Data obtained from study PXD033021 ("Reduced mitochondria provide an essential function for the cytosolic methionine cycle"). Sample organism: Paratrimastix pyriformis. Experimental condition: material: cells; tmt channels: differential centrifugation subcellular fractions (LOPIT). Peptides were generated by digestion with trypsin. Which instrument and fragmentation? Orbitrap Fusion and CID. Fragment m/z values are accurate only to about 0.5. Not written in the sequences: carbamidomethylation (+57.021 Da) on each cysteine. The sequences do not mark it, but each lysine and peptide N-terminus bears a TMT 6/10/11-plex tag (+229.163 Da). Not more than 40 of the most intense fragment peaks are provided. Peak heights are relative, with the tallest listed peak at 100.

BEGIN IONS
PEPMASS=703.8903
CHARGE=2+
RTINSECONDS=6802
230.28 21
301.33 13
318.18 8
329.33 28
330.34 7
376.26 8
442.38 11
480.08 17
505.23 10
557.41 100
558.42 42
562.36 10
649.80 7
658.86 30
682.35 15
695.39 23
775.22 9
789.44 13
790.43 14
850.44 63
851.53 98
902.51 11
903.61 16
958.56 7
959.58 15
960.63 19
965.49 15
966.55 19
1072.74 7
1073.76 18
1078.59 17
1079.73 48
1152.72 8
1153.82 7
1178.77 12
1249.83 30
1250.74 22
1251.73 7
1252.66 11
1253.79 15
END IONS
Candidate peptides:
1. VIDTMIGICR (confidence 0.99)
Mods: only the fixed ones | Formula: C57[13C]4H108N15[15N]O17S2 | Monoisotopic mass: 1405.7624 Da | Mass error: +2.6 ppm | Bonds covered: 7 of 9 | Protein: Phytoene desaturase (PAPYR_2440, A0ABQ8UQD9) | Position in protein: 141-150 | Observed mass: 1405.766 Da | Residues the ladder does not order: T4-M5, C9-R10
Explained peaks:
557.41 b_3
850.44 y_7
558.42 b_3 iso1
329.33 b_1
1078.59 y_9
959.58 b_7
965.49 y_8
301.33 a_1
789.44 b_5
442.38 b_2
902.51 b_6
505.23 y_4
318.18 y_2-NH3
1072.74 b_8